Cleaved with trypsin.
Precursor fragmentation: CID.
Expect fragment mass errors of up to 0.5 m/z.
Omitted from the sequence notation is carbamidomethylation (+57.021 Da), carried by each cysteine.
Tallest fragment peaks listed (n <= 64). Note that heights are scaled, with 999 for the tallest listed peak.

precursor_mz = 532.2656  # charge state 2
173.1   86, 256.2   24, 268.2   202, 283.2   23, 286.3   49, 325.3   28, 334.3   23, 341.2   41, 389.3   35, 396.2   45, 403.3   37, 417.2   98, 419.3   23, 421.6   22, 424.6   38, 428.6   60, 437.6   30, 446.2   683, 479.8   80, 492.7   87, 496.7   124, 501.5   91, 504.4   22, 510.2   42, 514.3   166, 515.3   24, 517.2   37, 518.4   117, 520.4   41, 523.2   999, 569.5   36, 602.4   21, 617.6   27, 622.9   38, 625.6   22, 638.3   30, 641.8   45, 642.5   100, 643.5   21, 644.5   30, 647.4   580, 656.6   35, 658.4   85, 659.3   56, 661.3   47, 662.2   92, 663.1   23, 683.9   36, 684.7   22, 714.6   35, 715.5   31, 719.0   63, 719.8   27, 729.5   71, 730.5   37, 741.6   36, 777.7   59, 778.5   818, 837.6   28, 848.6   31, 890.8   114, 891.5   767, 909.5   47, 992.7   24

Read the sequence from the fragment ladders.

The neutral mass of the precursor (m/z 532.2656, 2+) is 1062.517 Da.

With water plus a proton (19.018) as the starting point, the y ladder from the C-terminus reads:
y(n) 256.2: +237.2 = a gap that this step does not resolve
y(n) 403.3: +147.1 = F
y(n) 518.4: +115.1 = D
y(n) 647.4: +129.0 = E
y(n) 778.5: +131.1 = M
y(n) 891.5: +113.0 = L/I
y(n) 992.7: +101.2 = T
Subtract the last y ion from the whole peptide (MH+): 70.8 = A

b series, N-terminal residue first, counted from a proton (1.007):
b2 173.1: +172.1 = maybe A + T, or D + G; order not shown
b3 286.3: +113.2 = L/I
b4 417.2: +130.9 = M
b6 661.3: +244.1 = maybe D + E, or F + P, or L/I + M, or M(+15.99) + P; order not shown
b8 909.5: +248.2 = maybe F + T, or M(+15.99) + T; order not shown
Step from the final b ion to the whole peptide (MH+ - H2O): 136.0 = a gap that this step does not resolve

From b 909.5, y 256.2 and the neutral mass: 101.2 = T

Together the steps give ATLMEDFT[136.0 Da], with each open stretch written as its mass. Any L could be I.

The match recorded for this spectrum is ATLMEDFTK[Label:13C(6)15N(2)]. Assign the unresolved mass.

K[Label:13C(6)15N(2)] weighs 136.109, for the gap of 136.0.
Its calculated mass is 1062.515 Da, and the precursor gives 1062.517.

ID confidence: 0.99
Peak annotations: 173.1 [b_2], 256.2 [y_2], 268.2 [b_3-H2O], 286.3 [b_3], 389.3 [a_4], 403.3 [y_3], 417.2 [b_4], 446.2 [y_7 2+], 496.7 [y_8 2+], 518.4 [y_4], 523.2 [precursor-H2O 2+], 647.4 [y_5], 661.3 [b_6], 778.5 [y_6], 891.5 [y_7], 909.5 [b_8], 992.7 [y_8]